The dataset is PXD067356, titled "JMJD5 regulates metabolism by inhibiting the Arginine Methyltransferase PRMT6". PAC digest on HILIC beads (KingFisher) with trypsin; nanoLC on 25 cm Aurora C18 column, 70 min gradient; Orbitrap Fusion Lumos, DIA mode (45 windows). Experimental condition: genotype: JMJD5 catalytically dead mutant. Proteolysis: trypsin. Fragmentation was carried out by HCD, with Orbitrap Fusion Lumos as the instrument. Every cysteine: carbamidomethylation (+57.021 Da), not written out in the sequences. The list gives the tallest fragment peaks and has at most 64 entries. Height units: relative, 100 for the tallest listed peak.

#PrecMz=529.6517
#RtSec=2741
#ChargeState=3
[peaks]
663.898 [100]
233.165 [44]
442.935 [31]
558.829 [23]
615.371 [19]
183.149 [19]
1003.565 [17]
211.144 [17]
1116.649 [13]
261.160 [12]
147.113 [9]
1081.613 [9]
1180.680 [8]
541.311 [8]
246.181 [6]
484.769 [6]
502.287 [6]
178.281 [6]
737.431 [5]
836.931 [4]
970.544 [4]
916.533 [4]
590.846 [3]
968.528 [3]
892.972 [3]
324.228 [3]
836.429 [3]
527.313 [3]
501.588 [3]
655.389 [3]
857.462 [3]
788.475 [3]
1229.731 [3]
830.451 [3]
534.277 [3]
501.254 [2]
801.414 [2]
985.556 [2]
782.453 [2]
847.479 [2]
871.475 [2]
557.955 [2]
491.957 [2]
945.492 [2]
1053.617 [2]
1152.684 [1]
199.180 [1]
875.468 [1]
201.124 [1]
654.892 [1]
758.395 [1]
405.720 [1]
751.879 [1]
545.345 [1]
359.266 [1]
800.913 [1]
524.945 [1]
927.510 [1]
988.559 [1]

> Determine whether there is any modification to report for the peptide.
None.

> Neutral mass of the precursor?
Mass (neutral) 1585.933 Da, computed as (m/z − 1.00728) × 3.

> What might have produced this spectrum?
IFPLISQSRWLVK - 99%

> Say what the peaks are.
147.113 is y1; 246.181 is y2; 359.266 is y3; 545.345 is y4; 788.475 is y6; 916.533 is y7; 1003.565 is y8; 502.287 is y8++; 1116.649 is y9; 558.829 is y9++; 1229.731 is y10; 615.371 is y10++; 663.898 is y11++; 442.935 is y11+++; 737.431 is y12++; 491.957 is y12+++; 261.160 is b2; 985.556 is y8-H2O; 654.892 is y11-H2O++; 655.389 is y11-NH3++; 233.165 is a2; 183.149 is internal PL-CO; 201.124 is internal IS; 211.144 is internal PL; 324.228 is internal PLI